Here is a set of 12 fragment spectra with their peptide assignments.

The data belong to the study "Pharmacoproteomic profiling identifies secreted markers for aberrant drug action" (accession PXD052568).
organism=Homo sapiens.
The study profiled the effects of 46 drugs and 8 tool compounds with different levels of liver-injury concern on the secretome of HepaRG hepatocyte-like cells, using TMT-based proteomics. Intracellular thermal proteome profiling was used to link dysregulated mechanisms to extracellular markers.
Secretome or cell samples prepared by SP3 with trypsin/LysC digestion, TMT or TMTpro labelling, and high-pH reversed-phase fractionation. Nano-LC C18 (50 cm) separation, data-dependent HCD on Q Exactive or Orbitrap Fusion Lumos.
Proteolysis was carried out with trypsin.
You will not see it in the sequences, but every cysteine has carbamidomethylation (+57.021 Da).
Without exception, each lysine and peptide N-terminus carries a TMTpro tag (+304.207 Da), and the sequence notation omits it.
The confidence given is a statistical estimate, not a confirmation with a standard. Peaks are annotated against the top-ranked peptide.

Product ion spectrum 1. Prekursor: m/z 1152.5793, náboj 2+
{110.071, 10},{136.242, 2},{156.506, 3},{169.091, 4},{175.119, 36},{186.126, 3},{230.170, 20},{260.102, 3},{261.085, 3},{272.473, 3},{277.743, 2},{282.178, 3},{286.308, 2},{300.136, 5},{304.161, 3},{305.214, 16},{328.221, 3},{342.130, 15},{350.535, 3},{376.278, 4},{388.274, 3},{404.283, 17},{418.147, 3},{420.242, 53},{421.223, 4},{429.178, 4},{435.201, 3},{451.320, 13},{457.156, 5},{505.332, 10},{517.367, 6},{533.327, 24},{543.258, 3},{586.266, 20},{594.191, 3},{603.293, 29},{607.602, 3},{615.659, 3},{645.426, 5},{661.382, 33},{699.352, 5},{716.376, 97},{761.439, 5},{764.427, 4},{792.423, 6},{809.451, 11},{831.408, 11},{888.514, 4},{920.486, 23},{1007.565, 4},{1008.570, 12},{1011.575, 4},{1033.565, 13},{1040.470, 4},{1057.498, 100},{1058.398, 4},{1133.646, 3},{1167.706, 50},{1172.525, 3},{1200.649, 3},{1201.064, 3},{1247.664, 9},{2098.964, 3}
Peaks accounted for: {"175.12": "y1", "304.16": "y2", "435.20": "y3", "603.29": "y5", "716.38": "y6", "831.41": "y7", "1057.50": "y9", "1172.53": "y10", "420.24": "b1", "533.33": "b2", "661.38": "b3", "792.42": "b4", "920.49": "b5", "1033.57": "b6", "1247.66": "b8", "586.27": "y5-NH3", "699.35": "y6-NH3", "1040.47": "y9-NH3", "505.33": "a2", "764.43": "a4", "300.14": "internal PAM", "342.13": "internal DPE", "429.18": "internal PAME", "457.16": "internal DPED", "305.21": "whole tag"}
Interpretation: DLQMQLVDPEDIPAMER
Reliability: confident
Formula: C92[13C]7H163N23[15N]2O33S2; Explained intensity: 69%; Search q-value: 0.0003; From protein: Myomegalin (PDE4DIP, Q5VU43)

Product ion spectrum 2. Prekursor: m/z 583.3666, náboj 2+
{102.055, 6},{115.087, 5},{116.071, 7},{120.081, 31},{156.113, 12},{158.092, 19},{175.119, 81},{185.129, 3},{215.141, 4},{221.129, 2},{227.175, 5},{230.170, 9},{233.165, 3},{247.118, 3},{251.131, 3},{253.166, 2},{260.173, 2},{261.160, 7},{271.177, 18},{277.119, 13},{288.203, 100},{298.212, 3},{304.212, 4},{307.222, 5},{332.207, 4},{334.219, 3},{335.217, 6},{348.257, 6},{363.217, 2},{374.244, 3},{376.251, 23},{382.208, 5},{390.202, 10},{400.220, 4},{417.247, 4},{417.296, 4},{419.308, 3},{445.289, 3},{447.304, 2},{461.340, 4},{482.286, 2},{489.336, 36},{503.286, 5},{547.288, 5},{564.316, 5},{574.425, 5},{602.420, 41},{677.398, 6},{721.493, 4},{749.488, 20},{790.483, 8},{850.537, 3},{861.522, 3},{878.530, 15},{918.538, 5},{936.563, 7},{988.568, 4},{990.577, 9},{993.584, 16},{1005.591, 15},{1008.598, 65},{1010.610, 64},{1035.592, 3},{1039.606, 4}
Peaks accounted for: {"175.12": "y1", "288.20": "y2", "417.25": "y3", "564.32": "y4", "677.40": "y5", "790.48": "y6", "376.25": "b1", "489.34": "b2", "602.42": "b3", "749.49": "b4", "878.53": "b5", "158.09": "y1-NH3", "271.18": "y2-NH3", "400.22": "y3-NH3", "547.29": "y4-NH3", "348.26": "a1", "461.34": "a2", "574.43": "a3", "721.49": "a4", "850.54": "a5", "227.18": "internal LL", "233.17": "internal LF-CO", "261.16": "internal LF", "277.12": "internal FE", "374.24": "internal LLF", "390.20": "internal LFE", "503.29": "internal LLFE", "102.06": "E immonium", "120.08": "F immonium"}
Interpretation: ALLFELR
Reliability: confident
Formula: C49[13C]7H93N11[15N]2O13; Explained intensity: 63%; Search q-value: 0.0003; From protein: AP-5 complex subunit mu-1 (AP5M1, Q9H0R1)

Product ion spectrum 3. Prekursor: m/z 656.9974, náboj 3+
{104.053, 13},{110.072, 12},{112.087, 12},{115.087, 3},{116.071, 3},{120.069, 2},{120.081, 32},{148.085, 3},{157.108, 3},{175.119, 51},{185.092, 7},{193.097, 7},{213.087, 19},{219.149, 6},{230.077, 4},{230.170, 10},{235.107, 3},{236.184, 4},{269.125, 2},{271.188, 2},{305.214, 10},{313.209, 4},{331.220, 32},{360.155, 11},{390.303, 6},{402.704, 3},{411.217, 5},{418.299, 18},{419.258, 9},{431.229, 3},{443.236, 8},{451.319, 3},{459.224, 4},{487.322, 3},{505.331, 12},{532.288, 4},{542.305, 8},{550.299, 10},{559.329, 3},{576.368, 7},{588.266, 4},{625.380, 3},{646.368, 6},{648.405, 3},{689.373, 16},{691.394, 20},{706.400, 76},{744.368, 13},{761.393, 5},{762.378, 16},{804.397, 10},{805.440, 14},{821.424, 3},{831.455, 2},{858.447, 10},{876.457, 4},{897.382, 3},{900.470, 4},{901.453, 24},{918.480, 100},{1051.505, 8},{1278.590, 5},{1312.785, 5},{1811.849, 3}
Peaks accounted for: {"175.12": "y1", "331.22": "y2", "559.33": "y4", "706.40": "y5", "821.42": "y6", "411.22": "y6^2", "918.48": "y7", "1278.59": "y10", "418.30": "b1", "505.33": "b2", "576.37": "b3", "691.39": "b4", "805.44": "b5", "1051.51": "b7", "157.11": "y1-H2O", "313.21": "y2-H2O", "443.24": "y3-NH3", "542.31": "y4-NH3", "689.37": "y5-NH3", "804.40": "y6-NH3", "402.70": "y6-NH3^2", "900.47": "y7-H2O", "901.45": "y7-NH3", "487.32": "b2-H2O", "390.30": "a1", "185.09": "internal DP-CO", "213.09": "internal DP", "230.08": "internal DN", "360.16": "internal PDF", "459.22": "internal PDFV", "532.29": "internal FVER", "588.27": "internal PDFVE", "744.37": "internal PDFVER", "104.05": "M immonium", "112.09": "R-NH3 immonium", "120.08": "F immonium", "305.21": "whole tag"}
Interpretation: LSADNMDPDFVERR
Reliability: confident
Formula: C77[13C]7H134N22[15N]2O28S; Explained intensity: 80%; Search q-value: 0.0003; From protein: Sorting nexin-4 (SNX4, O95219)

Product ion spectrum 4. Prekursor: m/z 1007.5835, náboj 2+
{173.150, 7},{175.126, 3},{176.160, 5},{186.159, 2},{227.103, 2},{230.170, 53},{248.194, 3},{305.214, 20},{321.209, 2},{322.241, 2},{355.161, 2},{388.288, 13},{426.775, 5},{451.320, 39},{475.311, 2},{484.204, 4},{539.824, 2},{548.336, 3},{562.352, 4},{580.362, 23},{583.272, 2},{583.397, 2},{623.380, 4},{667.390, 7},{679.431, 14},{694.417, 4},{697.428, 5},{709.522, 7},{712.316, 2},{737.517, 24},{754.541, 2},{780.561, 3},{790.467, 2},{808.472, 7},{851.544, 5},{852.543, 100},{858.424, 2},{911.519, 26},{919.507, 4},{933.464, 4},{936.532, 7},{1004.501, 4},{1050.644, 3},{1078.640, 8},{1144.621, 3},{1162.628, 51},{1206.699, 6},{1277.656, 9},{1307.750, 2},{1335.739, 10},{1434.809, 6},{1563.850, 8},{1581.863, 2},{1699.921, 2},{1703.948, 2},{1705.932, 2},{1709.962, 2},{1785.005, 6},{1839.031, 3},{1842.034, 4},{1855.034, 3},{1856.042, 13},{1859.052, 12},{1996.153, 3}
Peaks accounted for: {"451.32": "y1", "580.36": "y2", "679.43": "y3", "808.47": "y4", "936.53": "y5", "1162.63": "y7", "1277.66": "y8", "737.52": "b1", "852.54": "b2", "1078.64": "b4", "539.82": "b4^2", "1206.70": "b5", "1335.74": "b6", "1434.81": "b7", "1563.85": "b8", "562.35": "y2-H2O", "790.47": "y4-H2O", "919.51": "y5-NH3", "1144.62": "y7-H2O", "709.52": "a1", "1050.64": "a4", "1307.75": "a6", "227.10": "internal PE", "355.16": "internal PEQ", "484.20": "internal PEQE", "583.27": "internal PEQEV", "712.32": "internal PEQEVE", "305.21": "whole tag"}
Interpretation: KDPEQEVEK
Reliability: confident
Formula: C70[13C]21H151N15[15N]6O28; Explained intensity: 63%; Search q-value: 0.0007; From protein: Serrate RNA effector molecule homolog (SRRT, Q9BXP5)

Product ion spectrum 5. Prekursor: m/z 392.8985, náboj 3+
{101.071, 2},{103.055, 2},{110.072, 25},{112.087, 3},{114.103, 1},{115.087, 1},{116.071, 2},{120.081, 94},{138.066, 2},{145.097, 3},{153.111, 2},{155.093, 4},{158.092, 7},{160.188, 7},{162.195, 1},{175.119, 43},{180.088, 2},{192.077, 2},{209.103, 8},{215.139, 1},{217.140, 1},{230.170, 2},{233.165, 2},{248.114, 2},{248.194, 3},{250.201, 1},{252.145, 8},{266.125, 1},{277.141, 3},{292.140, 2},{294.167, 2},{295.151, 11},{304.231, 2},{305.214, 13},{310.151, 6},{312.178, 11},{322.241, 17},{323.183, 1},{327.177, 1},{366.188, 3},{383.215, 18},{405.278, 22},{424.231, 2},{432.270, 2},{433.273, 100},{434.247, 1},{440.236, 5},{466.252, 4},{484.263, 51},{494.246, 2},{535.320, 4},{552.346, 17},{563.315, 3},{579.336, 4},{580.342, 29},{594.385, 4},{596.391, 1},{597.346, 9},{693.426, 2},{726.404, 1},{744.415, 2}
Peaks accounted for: {"175.12": "y1", "312.18": "y2", "383.22": "y3", "484.26": "y4", "597.35": "y5", "744.42": "y6", "433.27": "b1", "580.34": "b2", "693.43": "b3", "158.09": "y1-NH3", "294.17": "y2-H2O", "295.15": "y2-NH3", "366.19": "y3-NH3", "466.25": "y4-H2O", "579.34": "y5-H2O", "726.40": "y6-H2O", "563.32": "b2-NH3", "405.28": "a1", "552.35": "a2", "209.10": "internal AH", "215.14": "internal LT", "292.14": "internal TAH-H2O", "310.15": "internal TAH", "101.07": "Q immonium", "110.07": "H immonium", "112.09": "R-NH3 immonium", "120.08": "F immonium", "305.21": "whole tag"}
Interpretation: QFLTAHR
Reliability: confident
Formula: C47[13C]7H86N14[15N]2O13; Explained intensity: 84%; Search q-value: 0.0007; From protein: Protoporphyrinogen oxidase (PPOX, P50336)

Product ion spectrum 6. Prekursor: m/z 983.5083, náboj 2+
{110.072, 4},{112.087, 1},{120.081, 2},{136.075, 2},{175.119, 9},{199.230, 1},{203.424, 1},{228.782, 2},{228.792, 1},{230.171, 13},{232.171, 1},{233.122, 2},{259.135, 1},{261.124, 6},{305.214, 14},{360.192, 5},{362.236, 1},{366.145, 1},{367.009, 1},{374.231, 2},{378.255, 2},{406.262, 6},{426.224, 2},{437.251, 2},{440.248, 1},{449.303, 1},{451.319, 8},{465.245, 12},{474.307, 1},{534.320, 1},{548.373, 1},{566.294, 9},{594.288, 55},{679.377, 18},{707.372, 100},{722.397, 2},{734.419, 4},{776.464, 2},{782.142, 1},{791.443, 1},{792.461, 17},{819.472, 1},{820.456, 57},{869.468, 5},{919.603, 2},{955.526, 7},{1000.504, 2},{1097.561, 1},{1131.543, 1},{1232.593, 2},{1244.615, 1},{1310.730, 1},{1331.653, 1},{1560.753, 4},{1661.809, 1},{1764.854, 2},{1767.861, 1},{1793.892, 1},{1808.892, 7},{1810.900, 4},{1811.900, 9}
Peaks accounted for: {"175.12": "y1", "474.31": "y4", "734.42": "y6", "1097.56": "y9", "1244.62": "y10", "1331.65": "y11", "1560.75": "y14", "406.26": "b1", "534.32": "b3", "722.40": "b5", "869.47": "b6", "1000.50": "b7", "1131.54": "b8", "1232.59": "b9", "449.30": "a2", "112.09": "R-NH3 immonium", "120.08": "F immonium", "136.08": "Y immonium", "305.21": "whole tag"}
Interpretation: TAGTSFMMTPYVVTR
Reliability: probable
Formula: C81[13C]7H141N19[15N]2O25S2; Explained intensity: 14%; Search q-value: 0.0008

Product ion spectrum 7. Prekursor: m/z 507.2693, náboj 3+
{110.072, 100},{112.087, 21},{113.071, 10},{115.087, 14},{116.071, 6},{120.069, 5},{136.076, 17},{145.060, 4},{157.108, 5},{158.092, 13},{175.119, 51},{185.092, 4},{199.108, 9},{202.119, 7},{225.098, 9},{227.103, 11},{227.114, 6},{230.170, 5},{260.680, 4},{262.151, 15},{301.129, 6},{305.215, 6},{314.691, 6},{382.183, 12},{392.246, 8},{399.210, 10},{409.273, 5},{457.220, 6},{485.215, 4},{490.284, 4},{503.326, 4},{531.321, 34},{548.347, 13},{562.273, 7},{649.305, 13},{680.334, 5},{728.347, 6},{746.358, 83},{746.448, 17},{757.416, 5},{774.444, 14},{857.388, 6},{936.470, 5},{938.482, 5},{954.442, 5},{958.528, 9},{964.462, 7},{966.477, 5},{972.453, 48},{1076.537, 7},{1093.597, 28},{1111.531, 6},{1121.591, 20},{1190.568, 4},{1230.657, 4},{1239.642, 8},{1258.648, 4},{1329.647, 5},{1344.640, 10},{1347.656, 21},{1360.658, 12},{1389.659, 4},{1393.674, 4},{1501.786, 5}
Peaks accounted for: {"175.12": "y1", "262.15": "y2", "399.21": "y3", "562.27": "y4", "649.31": "y5", "746.36": "y6", "972.45": "y8", "392.25": "b1", "548.35": "b2", "774.44": "b4", "958.53": "b6", "1121.59": "b7", "1258.65": "b8", "157.11": "y1-H2O", "158.09": "y1-NH3", "382.18": "y3-NH3", "728.35": "y6-H2O", "857.39": "y7-H2O", "954.44": "y8-H2O", "1111.53": "y9-NH3", "531.32": "b2-NH3", "314.69": "b3-NH3^2", "757.42": "b4-NH3", "746.45": "a4", "1093.60": "a7", "1230.66": "a8", "185.09": "internal PS", "199.11": "internal PE-CO", "225.10": "internal HS", "227.10": "internal PE", "301.13": "internal YH", "485.22": "internal PSYH", "110.07": "H immonium", "112.09": "R-NH3 immonium", "136.08": "Y immonium", "305.22": "whole tag"}
Interpretation: SRPEPSYHSR
Reliability: confident
Formula: C59[13C]7H103N19[15N]2O20; Explained intensity: 77%; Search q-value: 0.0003; From protein: Protein Smaug homolog 2 (SAMD4B, Q5PRF9)

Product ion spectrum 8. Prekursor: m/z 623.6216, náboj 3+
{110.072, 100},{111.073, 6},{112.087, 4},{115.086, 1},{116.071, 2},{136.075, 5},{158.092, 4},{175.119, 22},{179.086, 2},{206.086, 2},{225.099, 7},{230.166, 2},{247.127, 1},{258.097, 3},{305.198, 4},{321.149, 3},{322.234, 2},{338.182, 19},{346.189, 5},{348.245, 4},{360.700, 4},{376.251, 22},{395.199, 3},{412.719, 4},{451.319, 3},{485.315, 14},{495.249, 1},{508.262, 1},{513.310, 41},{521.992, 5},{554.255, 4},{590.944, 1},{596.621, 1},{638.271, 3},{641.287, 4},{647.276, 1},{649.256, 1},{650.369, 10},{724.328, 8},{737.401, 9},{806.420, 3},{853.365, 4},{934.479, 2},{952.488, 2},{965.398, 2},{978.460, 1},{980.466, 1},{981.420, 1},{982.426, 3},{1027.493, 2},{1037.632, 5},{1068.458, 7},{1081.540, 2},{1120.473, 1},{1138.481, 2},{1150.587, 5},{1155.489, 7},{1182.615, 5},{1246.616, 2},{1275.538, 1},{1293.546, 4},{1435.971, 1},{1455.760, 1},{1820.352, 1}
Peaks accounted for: {"175.12": "y1", "338.18": "y2", "554.26": "y4", "641.29": "y5", "321.15": "y5^2", "376.25": "b1", "513.31": "b2", "650.37": "b3", "737.40": "b4", "412.72": "b5^2", "952.49": "b6", "1081.54": "b7", "158.09": "y1-NH3", "724.33": "y6-CH4SO", "853.37": "y7-CH4SO", "981.42": "y8-CH4SO", "1068.46": "y9-CH4SO", "1155.49": "y10-CH4SO", "806.42": "b5-H2O", "934.48": "b6-H2O", "485.32": "a2", "225.10": "internal HS", "110.07": "H immonium", "112.09": "R-NH3 immonium", "136.08": "Y immonium"}
Interpretation: AHHSSQEM(ox)SSEYR
Reliability: confident
Formula: C70[13C]7H118N22[15N]2O28S; Explained intensity: 76%; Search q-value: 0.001; From protein: Ethanolamine-phosphate cytidylyltransferase (PCYT2, Q99447)

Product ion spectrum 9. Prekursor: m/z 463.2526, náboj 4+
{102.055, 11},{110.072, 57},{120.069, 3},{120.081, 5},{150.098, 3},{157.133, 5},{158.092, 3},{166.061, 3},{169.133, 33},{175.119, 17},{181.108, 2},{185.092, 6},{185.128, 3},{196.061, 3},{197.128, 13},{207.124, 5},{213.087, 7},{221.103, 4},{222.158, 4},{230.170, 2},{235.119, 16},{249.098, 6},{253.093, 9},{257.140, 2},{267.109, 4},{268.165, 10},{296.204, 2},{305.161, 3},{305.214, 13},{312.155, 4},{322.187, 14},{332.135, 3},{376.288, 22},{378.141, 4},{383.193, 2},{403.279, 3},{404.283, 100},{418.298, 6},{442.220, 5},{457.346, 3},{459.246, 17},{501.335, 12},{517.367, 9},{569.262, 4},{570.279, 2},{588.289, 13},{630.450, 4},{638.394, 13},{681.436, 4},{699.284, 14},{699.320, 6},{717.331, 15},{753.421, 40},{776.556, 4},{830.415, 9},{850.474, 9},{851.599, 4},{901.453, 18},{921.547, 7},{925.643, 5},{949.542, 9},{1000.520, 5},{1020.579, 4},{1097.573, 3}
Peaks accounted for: {"175.12": "y1", "322.19": "y2", "459.25": "y3", "588.29": "y4", "717.33": "y5", "830.42": "y6", "901.45": "y7", "1000.52": "y8", "1097.57": "y9", "404.28": "b1", "501.34": "b2", "638.39": "b3", "753.42": "b4", "850.47": "b5", "949.54": "b6", "1020.58": "b7", "158.09": "y1-NH3", "305.16": "y2-NH3", "442.22": "y3-NH3", "570.28": "y4-H2O", "699.32": "y5-H2O", "376.29": "a1", "921.55": "a6", "157.13": "internal AL-CO", "169.13": "internal PV-CO", "185.09": "internal DP-CO", "185.13": "internal AL", "197.13": "internal PV", "207.12": "internal PH-CO", "213.09": "internal DP", "235.12": "internal PH", "249.10": "internal EH-H2O", "253.09": "internal HD", "267.11": "internal EH", "268.17": "internal PVA", "312.16": "internal DPV", "383.19": "internal DPVA", "102.06": "E immonium", "110.07": "H immonium", "120.08": "F immonium", "305.21": "whole tag"}
Interpretation: VPHDPVALEEHFR
Reliability: confident
Formula: C78[13C]7H129N21[15N]2O23; Explained intensity: 85%; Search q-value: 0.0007; From protein: Switch-associated protein 70 (SWAP70, Q9UH65)

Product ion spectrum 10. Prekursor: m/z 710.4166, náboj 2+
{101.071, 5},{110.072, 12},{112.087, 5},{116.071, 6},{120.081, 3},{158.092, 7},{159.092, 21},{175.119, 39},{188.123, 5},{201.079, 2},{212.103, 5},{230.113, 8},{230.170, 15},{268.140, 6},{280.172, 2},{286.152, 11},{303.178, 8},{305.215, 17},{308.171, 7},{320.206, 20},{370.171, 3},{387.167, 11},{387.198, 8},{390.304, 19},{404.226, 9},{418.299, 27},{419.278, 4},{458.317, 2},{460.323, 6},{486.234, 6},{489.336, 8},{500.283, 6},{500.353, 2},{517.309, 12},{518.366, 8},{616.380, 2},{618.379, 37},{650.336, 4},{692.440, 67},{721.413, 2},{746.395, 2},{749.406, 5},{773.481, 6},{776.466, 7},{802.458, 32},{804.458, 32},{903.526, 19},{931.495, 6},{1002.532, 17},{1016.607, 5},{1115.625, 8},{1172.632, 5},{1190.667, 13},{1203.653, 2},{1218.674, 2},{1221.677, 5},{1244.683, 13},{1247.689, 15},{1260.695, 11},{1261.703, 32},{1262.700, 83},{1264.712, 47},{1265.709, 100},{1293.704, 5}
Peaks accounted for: {"175.12": "y1", "303.18": "y2", "404.23": "y3", "517.31": "y4", "616.38": "y5", "802.46": "y6", "931.50": "y7", "1002.53": "y8", "418.30": "b1", "489.34": "b2", "618.38": "b3", "804.46": "b4", "903.53": "b5", "1016.61": "b6", "158.09": "y1-NH3", "286.15": "y2-NH3", "387.20": "y3-NH3", "500.28": "y4-NH3", "390.30": "a1", "776.47": "a4", "387.17": "internal AEW", "486.23": "internal AEWV", "101.07": "Q immonium", "112.09": "R-NH3 immonium", "159.09": "W immonium", "305.22": "whole tag"}
Interpretation: LAEWVLTQR
Reliability: confident
Formula: C59[13C]7H107N15[15N]2O17; Explained intensity: 41%; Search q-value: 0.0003; From protein: Pogo transposable element with ZNF domain (POGZ, Q7Z3K3)

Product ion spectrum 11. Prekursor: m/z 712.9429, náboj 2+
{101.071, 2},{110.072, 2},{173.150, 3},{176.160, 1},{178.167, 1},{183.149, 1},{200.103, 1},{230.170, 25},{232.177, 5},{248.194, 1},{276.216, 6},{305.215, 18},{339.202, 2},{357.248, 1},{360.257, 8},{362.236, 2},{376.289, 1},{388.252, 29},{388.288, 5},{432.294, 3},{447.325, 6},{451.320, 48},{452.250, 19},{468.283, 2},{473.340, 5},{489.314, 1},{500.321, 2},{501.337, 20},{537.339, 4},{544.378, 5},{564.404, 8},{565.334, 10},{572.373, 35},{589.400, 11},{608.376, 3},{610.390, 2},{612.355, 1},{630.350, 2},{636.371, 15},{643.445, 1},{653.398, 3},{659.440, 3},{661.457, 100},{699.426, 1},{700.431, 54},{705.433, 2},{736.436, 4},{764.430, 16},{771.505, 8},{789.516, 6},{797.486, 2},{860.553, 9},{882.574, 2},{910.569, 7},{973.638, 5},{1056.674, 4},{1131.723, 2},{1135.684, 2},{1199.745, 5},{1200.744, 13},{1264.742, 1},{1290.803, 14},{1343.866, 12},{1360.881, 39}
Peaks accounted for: {"451.32": "y1", "564.40": "y2", "661.46": "y3", "789.52": "y4", "860.55": "y5", "973.64": "y6", "452.25": "b1", "565.33": "b2", "636.37": "b3", "764.43": "b4", "643.45": "y3-H2O", "771.51": "y4-H2O", "501.34": "b2-CH4SO", "572.37": "b3-CH4SO", "700.43": "b4-CH4SO", "797.49": "b5-CH4SO", "910.57": "b6-CH4SO", "537.34": "a2", "608.38": "a3", "736.44": "a4", "339.20": "internal QPL", "101.07": "Q immonium", "305.22": "whole tag"}
Interpretation: M(ox)LAQPLK
Reliability: confident
Formula: C52[13C]14H115N11[15N]4O16S; Explained intensity: 62%; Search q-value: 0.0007; From protein: Serine hydroxymethyltransferase, cytosolic (SHMT1, P34896)

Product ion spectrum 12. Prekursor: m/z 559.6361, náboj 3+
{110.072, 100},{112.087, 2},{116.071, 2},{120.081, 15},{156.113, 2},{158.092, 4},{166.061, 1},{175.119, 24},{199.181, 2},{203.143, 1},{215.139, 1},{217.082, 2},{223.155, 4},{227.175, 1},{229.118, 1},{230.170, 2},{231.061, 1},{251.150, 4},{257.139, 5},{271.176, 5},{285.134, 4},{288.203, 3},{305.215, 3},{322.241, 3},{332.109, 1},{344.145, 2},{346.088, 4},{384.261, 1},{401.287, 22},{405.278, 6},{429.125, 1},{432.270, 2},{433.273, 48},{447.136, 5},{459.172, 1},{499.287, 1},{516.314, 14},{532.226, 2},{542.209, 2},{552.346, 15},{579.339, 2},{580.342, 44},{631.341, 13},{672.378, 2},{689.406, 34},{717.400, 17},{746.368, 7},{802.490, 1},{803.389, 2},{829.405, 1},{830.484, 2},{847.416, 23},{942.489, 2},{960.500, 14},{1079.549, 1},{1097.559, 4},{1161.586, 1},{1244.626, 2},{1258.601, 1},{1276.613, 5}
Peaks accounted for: {"175.12": "y1", "288.20": "y2", "401.29": "y3", "516.31": "y4", "631.34": "y5", "746.37": "y6", "847.42": "y7", "960.50": "y8", "1097.56": "y9", "1244.63": "y10", "433.27": "b1", "580.34": "b2", "717.40": "b3", "830.48": "b4", "1161.59": "b7", "1276.61": "b8", "158.09": "y1-NH3", "271.18": "y2-NH3", "384.26": "y3-NH3", "499.29": "y4-NH3", "829.41": "y7-H2O", "942.49": "y8-H2O", "1079.55": "y9-H2O", "1258.60": "b8-H2O", "405.28": "a1", "552.35": "a2", "689.41": "a3", "802.49": "a4", "199.18": "internal LL-CO", "215.14": "internal LT", "217.08": "internal TD", "223.16": "internal HL-CO", "227.18": "internal LL", "229.12": "internal DL", "231.06": "internal DD", "251.15": "internal HL", "257.14": "internal FH-CO", "285.13": "internal FH", "332.11": "internal TDD", "344.15": "internal DDL", "346.09": "internal DDD", "447.14": "internal TDDD", "459.17": "internal DDDL", "110.07": "H immonium", "112.09": "R-NH3 immonium", "120.08": "F immonium", "305.22": "whole tag"}
Interpretation: QFHLTDDDLLR
Reliability: confident
Formula: C68[13C]7H118N18[15N]2O23; Explained intensity: 95%; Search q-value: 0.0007; From protein: 1,4-alpha-glucan-branching enzyme (GBE1, Q04446)